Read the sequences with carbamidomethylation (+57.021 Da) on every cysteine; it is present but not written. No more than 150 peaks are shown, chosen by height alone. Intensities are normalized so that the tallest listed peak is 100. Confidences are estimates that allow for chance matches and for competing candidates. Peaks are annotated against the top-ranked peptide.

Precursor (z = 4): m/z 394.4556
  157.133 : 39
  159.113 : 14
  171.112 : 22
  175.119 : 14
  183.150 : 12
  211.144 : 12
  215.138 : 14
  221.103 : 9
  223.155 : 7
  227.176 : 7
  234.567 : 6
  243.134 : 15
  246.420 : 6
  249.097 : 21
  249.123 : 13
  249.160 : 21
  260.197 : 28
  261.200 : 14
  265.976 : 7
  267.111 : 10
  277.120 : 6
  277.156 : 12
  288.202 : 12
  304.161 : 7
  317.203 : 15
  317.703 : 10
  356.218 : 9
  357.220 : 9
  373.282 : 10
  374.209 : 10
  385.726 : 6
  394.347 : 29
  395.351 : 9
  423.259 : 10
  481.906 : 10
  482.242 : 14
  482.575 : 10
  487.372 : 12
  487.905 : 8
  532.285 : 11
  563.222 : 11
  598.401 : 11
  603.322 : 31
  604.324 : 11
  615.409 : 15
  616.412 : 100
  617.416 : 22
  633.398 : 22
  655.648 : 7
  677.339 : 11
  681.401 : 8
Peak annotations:
260.197: y2 +IK
423.259: y3 +Y
633.398: y5 +PL
317.203: y5++
385.726: y6++ +H
487.905: y11+++
243.134: b2 +IE
215.138: a2
317.703: y5++ isotope
Top candidate: IEHFYDHPLYIK, 99%
Molecular formula: C77H107N17O19
Monoisotopic mass: 1573.7929 Da
Error: +0.2 ppm
Intensity explained: 17%
Bond coverage: 6 of 11
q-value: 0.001
Protein match: Ferrochelatase (hemH, O67083)
Species: Aquifex aeolicus
Neutral mass: 1573.793 Da

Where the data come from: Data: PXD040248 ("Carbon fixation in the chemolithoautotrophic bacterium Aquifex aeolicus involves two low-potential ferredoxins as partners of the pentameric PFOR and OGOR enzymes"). Sample source (organism): Aquifex aeolicus. Sample conditions: strain: VF5; material: cells; medium: SME mineral medium with thiosulfate under H2/CO2; time: late exponential phase; extract: total protein extract (5% SDS), S-Trap digestion. The peptides result from digestion with trypsin. Fragmentation: HCD; instrument: Q Exactive.